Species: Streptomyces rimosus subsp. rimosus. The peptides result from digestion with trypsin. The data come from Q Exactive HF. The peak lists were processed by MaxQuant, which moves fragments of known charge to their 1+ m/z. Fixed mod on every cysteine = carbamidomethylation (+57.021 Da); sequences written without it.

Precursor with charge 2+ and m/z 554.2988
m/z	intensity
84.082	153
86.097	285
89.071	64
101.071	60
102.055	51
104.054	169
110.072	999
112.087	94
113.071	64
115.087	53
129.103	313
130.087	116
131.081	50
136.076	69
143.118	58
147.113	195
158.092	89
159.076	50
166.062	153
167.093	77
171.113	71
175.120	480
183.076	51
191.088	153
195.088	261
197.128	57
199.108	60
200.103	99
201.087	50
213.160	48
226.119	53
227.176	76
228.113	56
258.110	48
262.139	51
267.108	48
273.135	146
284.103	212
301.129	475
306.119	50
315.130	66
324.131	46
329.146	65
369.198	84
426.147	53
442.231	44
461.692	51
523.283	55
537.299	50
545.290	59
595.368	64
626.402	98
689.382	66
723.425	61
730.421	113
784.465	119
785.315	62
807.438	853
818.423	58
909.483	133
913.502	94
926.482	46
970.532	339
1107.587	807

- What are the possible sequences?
  * HGEASPLAAVR (confidence 99%)

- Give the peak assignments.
  86.097 (imm(L/I)) | 102.055 (imm(E)) | 110.072 (imm(H)) | 112.087 (imm(R-17)) | 158.092 (y1-17) | 167.093 (a2) | 175.120 (y1) | 195.088 (b2) | 258.110 (int GEA) | 306.119 (b3-18) | 324.131 (b3) | 545.290 (parent-18^2+) | 626.402 (y6) | 784.465 (y8) | 913.502 (y9) | 970.532 (y10) | 1107.587 (parent)

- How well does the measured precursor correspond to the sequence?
  m/z (calc) = 554.2989; error = -0.2 ppm.

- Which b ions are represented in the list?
  b2 and b3.

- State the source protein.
  Magnesium transport protein CorA (corA5, A0ABY3Z9M8), residues 118 to 128.

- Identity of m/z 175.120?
  mz=175.120; ion=y1; description=the last residue (R), charge 1+